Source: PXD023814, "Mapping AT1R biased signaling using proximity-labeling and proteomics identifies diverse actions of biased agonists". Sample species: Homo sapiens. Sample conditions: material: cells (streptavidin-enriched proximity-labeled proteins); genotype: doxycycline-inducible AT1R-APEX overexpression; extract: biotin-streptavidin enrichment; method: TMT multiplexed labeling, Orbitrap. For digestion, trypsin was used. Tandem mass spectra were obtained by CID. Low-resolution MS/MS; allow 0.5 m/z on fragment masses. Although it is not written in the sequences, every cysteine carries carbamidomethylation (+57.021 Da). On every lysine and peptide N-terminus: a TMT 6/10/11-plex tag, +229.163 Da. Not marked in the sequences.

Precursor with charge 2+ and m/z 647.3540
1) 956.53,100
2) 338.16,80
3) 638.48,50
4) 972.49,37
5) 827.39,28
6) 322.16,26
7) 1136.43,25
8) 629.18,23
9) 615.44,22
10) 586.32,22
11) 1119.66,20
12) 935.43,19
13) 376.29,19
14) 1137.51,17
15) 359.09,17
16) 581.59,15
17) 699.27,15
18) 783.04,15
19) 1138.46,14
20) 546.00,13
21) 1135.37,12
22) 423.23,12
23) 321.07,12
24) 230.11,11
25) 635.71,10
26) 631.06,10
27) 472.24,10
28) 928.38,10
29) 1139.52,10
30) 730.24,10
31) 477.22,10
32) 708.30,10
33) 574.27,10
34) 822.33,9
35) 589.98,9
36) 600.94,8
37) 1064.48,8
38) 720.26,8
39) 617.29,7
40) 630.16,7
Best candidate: ELNLQEYR [very high, 99%]
Modifications: only the fixed ones
Molecular formula: C54[13C]4H93N14[15N]O18
Mass error: +0.5 ppm
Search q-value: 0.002
Organism: Homo sapiens
Observed mass: 1292.693 Da
Peak annotations:
956.53  b6
338.16  y2
638.48  precursor-H2O²⁺
827.39  b5
586.32  b3
1119.66  b7
935.43  y7
359.09  b1
699.27  b4
321.07  y2-NH3
472.24  b2
708.30  y5
822.33  y6